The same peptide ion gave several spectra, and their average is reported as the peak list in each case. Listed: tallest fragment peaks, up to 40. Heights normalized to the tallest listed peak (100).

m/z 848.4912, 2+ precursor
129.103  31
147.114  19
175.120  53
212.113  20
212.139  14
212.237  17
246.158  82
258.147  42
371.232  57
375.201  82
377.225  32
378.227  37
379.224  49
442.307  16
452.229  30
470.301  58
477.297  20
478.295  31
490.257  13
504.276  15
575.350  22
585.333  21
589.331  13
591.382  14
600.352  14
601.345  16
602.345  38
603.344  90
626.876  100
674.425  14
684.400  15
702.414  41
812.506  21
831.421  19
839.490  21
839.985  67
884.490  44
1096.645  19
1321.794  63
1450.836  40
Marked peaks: 175.12: y(1), 246.16: y(2), 375.20: y(3), 600.35: b(5), 626.88: y(11)++, 812.51: b(7), 839.49: p-H2O++, 839.99: p-NH3++, 884.49: y(8), 1096.65: y(10), 1321.79: b(12), 1450.84: b(13)
Putative peptide: SIKDRLVPIIADEAR
ID confidence: 99%
PTMs: none
Stretches of unproven order: S1-D4, L6-V7, P8-D12

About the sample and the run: The sample originates from Escherichia coli. The experiment used HCD for fragmentation.